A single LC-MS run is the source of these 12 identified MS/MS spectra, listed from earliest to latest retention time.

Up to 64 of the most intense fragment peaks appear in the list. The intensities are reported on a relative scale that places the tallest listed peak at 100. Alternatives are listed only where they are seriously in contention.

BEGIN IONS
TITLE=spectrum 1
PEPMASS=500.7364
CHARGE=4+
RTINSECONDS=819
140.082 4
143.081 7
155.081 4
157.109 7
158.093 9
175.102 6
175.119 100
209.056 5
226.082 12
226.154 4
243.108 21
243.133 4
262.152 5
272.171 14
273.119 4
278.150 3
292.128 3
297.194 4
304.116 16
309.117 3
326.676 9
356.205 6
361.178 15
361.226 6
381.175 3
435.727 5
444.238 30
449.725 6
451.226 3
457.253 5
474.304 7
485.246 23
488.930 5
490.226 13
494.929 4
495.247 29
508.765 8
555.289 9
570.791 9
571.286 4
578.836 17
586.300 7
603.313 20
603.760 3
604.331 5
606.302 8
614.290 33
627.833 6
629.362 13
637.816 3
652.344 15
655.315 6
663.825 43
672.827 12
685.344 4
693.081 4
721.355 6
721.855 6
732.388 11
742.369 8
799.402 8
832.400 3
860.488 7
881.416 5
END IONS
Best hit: AAGDDSPHRQPSEPPGEPR
Match probability: 90%
Competing matches: none
Protein match: Myelin expression factor 2 (MYEF2, A0A3Q1LY89) | Neutral mass: 1998.916 Da | Residues whose order the peaks leave open: G3-S6, P7-E13, P15-E17
Peak annotations: 143.081 (b2); 157.109 (y1-H2O); 158.093 (y1-NH3); 175.119 (y1); 272.171 (y2); 278.150 (y5 2+); 326.676 (y6 2+); 381.175 (int EPPG); 495.247 (y13 3+); 555.289 (y5); 652.344 (y6); 685.344 (y12-NH3 2+); 742.369 (y13 2+)
Probably co-isolated: RAQEEAGRLEADR/3 at m/z 500.92, with 356.205 (b3); 485.246 (b4); 490.226 (y4); 603.313 (y5); 614.290 (b5)

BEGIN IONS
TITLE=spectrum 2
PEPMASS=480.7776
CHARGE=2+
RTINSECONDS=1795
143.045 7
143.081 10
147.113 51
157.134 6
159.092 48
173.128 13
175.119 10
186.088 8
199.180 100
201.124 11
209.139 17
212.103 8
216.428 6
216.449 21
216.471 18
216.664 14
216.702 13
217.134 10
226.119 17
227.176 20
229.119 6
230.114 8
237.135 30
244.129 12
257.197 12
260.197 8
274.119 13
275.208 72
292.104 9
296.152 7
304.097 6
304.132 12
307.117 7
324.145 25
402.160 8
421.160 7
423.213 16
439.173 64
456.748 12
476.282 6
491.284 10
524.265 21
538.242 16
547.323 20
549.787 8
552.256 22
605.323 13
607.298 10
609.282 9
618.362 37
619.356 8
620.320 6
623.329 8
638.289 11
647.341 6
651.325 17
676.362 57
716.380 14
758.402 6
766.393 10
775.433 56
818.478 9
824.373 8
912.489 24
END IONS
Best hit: AASIAASLTR
Match probability: 90%
Competing matches: none
Protein match: Sad1 and UNC84 domain containing 2 (SUN2, F6PTU3) | Neutral mass: 959.541 Da | Residues whose order the peaks leave open: S7-T9
Peak annotations: 143.081 (b2); 175.119 (y1); 212.103 (b3-H2O); 230.114 (b3); 476.282 (y4); 547.323 (y5); 618.362 (y6); 818.478 (y8)

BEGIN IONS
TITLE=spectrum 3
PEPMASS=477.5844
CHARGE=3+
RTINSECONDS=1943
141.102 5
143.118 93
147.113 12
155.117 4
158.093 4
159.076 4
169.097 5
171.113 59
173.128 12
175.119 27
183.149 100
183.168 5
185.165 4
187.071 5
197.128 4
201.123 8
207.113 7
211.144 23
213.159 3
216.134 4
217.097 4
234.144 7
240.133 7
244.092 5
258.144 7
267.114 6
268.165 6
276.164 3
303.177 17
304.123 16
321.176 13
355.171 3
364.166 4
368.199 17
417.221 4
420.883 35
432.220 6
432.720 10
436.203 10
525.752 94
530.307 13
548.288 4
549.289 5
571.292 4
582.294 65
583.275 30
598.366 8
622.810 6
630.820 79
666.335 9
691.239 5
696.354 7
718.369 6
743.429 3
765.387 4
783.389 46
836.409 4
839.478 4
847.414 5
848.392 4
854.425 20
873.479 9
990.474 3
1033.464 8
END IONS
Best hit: VAPLGEEFREGAR
Match probability: 99%
Competing matches: none
Protein match: Apolipoprotein A-I (APOA1, P15497) | Neutral mass: 1429.731 Da | Residues whose order the peaks leave open: G5-E6, F8-R9, G11-A12
Peak annotations: 141.102 (int AP-CO); 143.118 (a2); 158.093 (y1-NH3); 159.076 (int GE-CO); 169.097 (int AP); 171.113 (b2); 175.119 (y1); 183.149 (int PL-CO); 187.071 (int GE); 211.144 (int PL); 268.165 (b3); 303.177 (y3); 368.199 (y6 2+); 420.883 (y11 3+); 432.220 (y4); 432.720 (y7 2+); 525.752 (y9 2+); 571.292 (y5-NH3); 582.294 (y10 2+); 630.820 (y11 2+); 666.335 (y12 2+); 696.354 (b7); 718.369 (y6-NH3); 1033.464 (y9-NH3)

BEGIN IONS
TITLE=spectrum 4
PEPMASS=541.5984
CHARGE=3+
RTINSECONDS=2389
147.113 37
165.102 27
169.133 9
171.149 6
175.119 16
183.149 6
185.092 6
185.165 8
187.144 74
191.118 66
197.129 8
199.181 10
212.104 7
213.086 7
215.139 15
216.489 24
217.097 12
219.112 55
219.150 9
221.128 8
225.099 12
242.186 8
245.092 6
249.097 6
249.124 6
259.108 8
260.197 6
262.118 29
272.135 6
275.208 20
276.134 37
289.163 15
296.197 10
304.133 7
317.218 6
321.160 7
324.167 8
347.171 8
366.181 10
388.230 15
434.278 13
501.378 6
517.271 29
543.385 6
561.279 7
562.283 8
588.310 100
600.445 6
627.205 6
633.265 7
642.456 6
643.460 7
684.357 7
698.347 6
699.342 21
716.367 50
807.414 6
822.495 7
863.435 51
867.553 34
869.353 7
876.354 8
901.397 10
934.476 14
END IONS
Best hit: FNLTFVSHDGDDKK
Match probability: 90%
Competing matches: none
Protein match: Threonine--tRNA ligase 1, cytoplasmic (TARS1, Q3ZBV8) | Neutral mass: 1621.773 Da | Residues whose order the peaks leave open: F1-N2, L3-V6, S7-D9, G10-D12
Peak annotations: 147.113 (y1); 245.092 (b2-NH3); 262.118 (b2); 275.208 (y2); 562.283 (y5); 901.397 (y8)
Probably co-isolated: FAFQAEVNR/2 at m/z 541.27, with 175.119 (y1); 219.112 (b2); 289.163 (y2); 366.181 (b3); 388.230 (y3); 517.271 (y4); 588.310 (y5); 716.367 (y6); 863.435 (y7); 934.476 (y8)

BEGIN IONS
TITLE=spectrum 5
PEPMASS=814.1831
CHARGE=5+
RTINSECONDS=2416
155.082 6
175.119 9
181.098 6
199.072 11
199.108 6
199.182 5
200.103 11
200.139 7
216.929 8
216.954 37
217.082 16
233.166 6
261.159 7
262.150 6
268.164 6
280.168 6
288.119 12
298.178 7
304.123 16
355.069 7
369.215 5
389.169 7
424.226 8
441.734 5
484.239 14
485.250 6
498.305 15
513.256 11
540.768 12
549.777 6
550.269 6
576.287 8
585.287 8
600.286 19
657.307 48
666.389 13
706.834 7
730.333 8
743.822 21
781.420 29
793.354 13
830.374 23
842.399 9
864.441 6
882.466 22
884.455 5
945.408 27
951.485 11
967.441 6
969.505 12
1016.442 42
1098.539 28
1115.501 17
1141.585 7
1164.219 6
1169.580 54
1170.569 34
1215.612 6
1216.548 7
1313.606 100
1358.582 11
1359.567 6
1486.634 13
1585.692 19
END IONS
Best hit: LLRDPADTSEAPGLSSREDSGEGDAQVPTVADTESGGHSR
Match probability: 90%
Competing matches: none
Protein match: Secretogranin-1 (CHGB, P23389) | Neutral mass: 4065.879 Da | Residues whose order the peaks leave open: L1-D4, P12-Q26, T33-E34, G36-H38
Peak annotations: 155.082 (int PG); 175.119 (y1); 181.098 (int PT-H2O); 199.072 (int DT-H2O); 199.108 (int PT); 199.182 (a2); 200.103 (int AQ); 217.082 (int DT); 262.150 (y2); 268.164 (int PGL); 288.119 (int ADT); 298.178 (b5 2+); 369.215 (int PTVA); 389.169 (int TSEA); 441.734 (b8 2+); 484.239 (int PTVAD); 485.250 (b9 2+); 498.305 (b4); 513.256 (y5); 540.768 (b10-H2O 2+); 549.777 (b10 2+); 576.287 (b11-H2O 2+); 585.287 (b11 2+); 600.286 (y6); 657.307 (y13 2+); 666.389 (b6); 706.834 (y14 2+); 781.420 (b7); 830.374 (y8); 864.441 (b8-H2O); 882.466 (b8); 945.408 (y9); 951.485 (b9-H2O); 969.505 (b9); 1016.442 (y10); 1098.539 (b10); 1115.501 (y11); 1141.585 (a11); 1169.580 (b11); 1216.548 (y12); 1313.606 (y13)

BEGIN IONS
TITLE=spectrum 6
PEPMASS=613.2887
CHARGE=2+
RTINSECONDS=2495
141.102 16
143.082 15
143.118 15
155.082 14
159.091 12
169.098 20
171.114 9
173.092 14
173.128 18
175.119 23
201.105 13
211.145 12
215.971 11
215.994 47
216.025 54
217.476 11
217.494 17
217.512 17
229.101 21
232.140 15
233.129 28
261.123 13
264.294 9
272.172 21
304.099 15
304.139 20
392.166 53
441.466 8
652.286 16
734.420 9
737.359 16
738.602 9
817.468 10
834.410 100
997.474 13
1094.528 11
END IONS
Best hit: MPYPGFTAEGR
Match probability: 99%
Competing matches: none
Protein match: BRISC complex subunit Abraxas 2 (ABRAXAS2, A6QLR3) | Neutral mass: 1224.563 Da | Residues whose order the peaks leave open: G5-E9
Peak annotations: 175.119 (y1); 201.105 (a2); 229.101 (b2); 232.140 (y2); 392.166 (b3); 737.359 (y7); 834.410 (y8); 997.474 (y9); 1094.528 (y10)

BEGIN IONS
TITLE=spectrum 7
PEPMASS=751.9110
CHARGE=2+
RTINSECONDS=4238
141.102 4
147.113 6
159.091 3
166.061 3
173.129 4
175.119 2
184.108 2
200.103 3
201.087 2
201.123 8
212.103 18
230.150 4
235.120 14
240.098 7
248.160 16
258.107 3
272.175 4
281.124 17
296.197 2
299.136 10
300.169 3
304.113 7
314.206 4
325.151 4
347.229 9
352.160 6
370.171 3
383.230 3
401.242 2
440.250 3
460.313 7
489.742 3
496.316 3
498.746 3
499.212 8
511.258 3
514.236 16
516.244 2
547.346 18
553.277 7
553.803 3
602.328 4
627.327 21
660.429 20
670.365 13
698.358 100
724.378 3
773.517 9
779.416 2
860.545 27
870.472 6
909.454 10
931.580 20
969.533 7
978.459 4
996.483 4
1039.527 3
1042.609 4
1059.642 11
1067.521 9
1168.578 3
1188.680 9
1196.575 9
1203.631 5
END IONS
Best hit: IWPHVYAFLQTK
Match probability: 90%
Competing matches: none
Protein match: GTP:AMP phosphotransferase AK3, mitochondrial (AK3, P08760) | Neutral mass: 1501.807 Da | Residues whose order the peaks leave open: I1-W2, Y6-Q10
Peak annotations: 147.113 (y1); 159.091 (imm W); 230.150 (y2-H2O); 248.160 (y2); 272.175 (a2); 300.169 (b2); 553.803 (y9 2+); 602.328 (y10 2+); 870.472 (y7); 969.533 (y8); 1203.631 (y10)
Probably co-isolated: RNQDLAPNSAEQASILSLVTK/3 at m/z 752.40, with 347.229 (y3); 460.313 (y4); 514.236 (b4); 547.346 (y5); 660.429 (y6); 698.358 (b6); 773.517 (y7); 860.545 (y8); 909.454 (b8); 931.580 (y9); 996.483 (b9); 1059.642 (y10); 1067.521 (b10); 1188.680 (y11)

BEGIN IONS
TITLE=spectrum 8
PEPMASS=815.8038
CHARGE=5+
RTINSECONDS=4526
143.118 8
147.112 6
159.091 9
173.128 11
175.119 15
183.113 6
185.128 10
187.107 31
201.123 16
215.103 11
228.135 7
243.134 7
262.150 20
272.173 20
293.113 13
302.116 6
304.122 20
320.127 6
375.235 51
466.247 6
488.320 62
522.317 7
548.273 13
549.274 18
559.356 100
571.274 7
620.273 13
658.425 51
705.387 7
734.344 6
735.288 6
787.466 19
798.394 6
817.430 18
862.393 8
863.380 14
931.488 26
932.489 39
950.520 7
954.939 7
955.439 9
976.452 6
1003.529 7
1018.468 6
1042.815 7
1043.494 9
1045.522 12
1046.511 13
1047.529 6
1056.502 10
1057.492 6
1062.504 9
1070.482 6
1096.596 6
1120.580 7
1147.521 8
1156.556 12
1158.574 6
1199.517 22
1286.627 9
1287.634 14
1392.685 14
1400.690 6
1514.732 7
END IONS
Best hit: DVPGDRTSIDLTHEENQYSIGNLKPDTEYEVALISR
Match probability: 90%
Competing matches: none
Protein match: Tenascin (TNC, F1MRZ6) | Neutral mass: 4073.983 Da | Residues whose order the peaks leave open: D1-V2, P3-I9, L11-E28
Peak annotations: 173.128 (int SI-CO); 175.119 (y1); 183.113 (int SI-H2O); 185.128 (int AL); 187.107 (a2); 201.123 (int SI); 215.103 (b2); 228.135 (int NL); 262.150 (y2); 293.113 (int EY); 375.235 (y3); 488.320 (y4); 559.356 (y5); 658.425 (y6); 735.288 (int PDTEYE); 787.466 (y7); 950.520 (y8); 1045.522 (y27 3+); 1056.502 (b10); 1070.482 (b19-H2O 2+); 1287.634 (y34 3+)

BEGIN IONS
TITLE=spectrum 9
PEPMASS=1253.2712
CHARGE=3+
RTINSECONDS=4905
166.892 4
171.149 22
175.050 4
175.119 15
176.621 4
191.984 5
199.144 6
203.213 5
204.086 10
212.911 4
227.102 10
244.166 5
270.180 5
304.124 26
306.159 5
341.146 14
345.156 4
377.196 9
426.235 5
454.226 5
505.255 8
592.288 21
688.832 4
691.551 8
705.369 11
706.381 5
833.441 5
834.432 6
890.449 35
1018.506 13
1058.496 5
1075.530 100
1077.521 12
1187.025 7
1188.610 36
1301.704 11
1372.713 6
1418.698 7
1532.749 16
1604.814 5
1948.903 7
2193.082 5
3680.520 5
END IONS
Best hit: VVPENLGLQEGTHELC[+57.0215]YNTAC[+57.0215]ALIGQGQLSQAMR
Match probability: 90%
Competing matches: none
Protein match: Signal recognition particle subunit SRP72 (SRP72, E1BB38) | Neutral mass: 3756.792 Da | Residues whose order the peaks leave open: P3-A20, C21-A22, G27-Q28
Peak annotations: 171.149 (a2); 175.119 (y1); 199.144 (b2); 227.102 (int PE); 306.159 (y2); 341.146 (int PEN); 345.156 (int C[+57.0215]AL); 377.196 (y3); 454.226 (int PENL); 505.255 (y4); 592.288 (y5); 705.369 (y6); 890.449 (y8); 1018.506 (y9); 1058.496 (y10-NH3); 1075.530 (y10); 1188.610 (y11); 1301.704 (y12); 1532.749 (y14)

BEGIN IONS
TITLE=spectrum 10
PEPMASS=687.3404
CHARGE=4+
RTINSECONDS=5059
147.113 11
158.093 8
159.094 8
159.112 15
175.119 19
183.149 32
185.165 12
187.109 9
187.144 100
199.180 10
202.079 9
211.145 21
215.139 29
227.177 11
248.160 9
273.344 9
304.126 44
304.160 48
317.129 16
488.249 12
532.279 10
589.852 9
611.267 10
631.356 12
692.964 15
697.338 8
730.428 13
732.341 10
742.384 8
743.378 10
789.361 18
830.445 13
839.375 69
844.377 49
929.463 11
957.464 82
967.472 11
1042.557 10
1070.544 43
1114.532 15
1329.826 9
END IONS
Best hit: DVERTDGALLVNAMFFKPHWDER
Match probability: 99%
Competing matches: none
Protein match: Serpin H1 (SERPINH1, Q2KJH6) | Neutral mass: 2745.332 Da | Residues whose order the peaks leave open: D1-A8, A13-M14, P18-D21
Peak annotations: 158.093 (y1-NH3); 159.094 (imm W); 175.119 (y1); 187.109 (a2); 199.180 (int LL-CO); 227.177 (int LL); 304.160 (y2); 317.129 (int NAM); 732.341 (y11 2+); 743.378 (b14 2+); 789.361 (y12 2+); 839.375 (y6); 844.377 (b8); 929.463 (a9); 957.464 (b9); 967.472 (y7); 1070.544 (b10); 1114.532 (y8)

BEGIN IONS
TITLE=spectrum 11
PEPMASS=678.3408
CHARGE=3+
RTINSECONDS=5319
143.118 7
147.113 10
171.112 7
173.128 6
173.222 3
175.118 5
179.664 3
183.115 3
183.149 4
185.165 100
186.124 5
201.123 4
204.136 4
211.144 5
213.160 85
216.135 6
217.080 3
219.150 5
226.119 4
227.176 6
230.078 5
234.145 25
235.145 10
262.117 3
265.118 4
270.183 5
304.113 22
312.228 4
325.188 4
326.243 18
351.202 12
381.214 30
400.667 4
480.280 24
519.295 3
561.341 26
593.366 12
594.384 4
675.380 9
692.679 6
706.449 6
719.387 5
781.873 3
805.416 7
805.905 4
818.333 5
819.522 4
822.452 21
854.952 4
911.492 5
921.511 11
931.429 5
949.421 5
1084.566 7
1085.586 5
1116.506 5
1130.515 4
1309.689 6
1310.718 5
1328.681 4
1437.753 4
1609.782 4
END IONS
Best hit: DKETGMSSLYVFNPIFGK
Match probability: 90%
Competing matches: none
Protein match: ER membrane protein complex subunit 1 (EMC1, A0A3Q1M901) | Neutral mass: 2032.001 Da | Residues whose order the peaks leave open: D1-L9, P14-I15
Peak annotations: 147.113 (y1); 186.124 (y2-H2O); 204.136 (y2); 216.135 (a2); 226.119 (b2-H2O); 325.188 (int NPI); 351.202 (y3); 561.341 (y5); 675.380 (y6); 805.416 (y7-NH3); 818.333 (b8-H2O); 822.452 (y7); 921.511 (y8); 931.429 (b9-H2O); 949.421 (b9); 1084.566 (y9)

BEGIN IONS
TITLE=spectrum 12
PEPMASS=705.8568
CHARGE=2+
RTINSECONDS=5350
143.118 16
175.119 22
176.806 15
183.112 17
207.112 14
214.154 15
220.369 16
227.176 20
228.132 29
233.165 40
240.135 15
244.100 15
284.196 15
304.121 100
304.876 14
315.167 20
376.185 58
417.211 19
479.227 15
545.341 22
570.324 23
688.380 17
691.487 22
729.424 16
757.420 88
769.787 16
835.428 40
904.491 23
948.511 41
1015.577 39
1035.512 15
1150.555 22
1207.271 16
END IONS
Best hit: FLDMFPDASLVR
Match probability: 99%
Competing matches: none
Protein match: ATP-dependent RNA helicase SUPV3L1, mitochondrial (SUPV3L1, A0AAF6DLT1) | Neutral mass: 1409.699 Da | Residues whose order the peaks leave open: F1-L2, P6-D7, A8-V11
Peak annotations: 175.119 (y1); 233.165 (a2); 376.185 (b3); 545.341 (y5); 757.420 (y7); 904.491 (y8); 1150.555 (y10)

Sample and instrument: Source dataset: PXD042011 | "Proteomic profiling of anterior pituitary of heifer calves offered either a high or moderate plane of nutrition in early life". This sample is of Bos taurus origin. Conditions of this sample: material: anterior pituitary; time: 21 weeks of age. The proteins had been digested by trypsin. These are HCD spectra acquired on Q Exactive HF.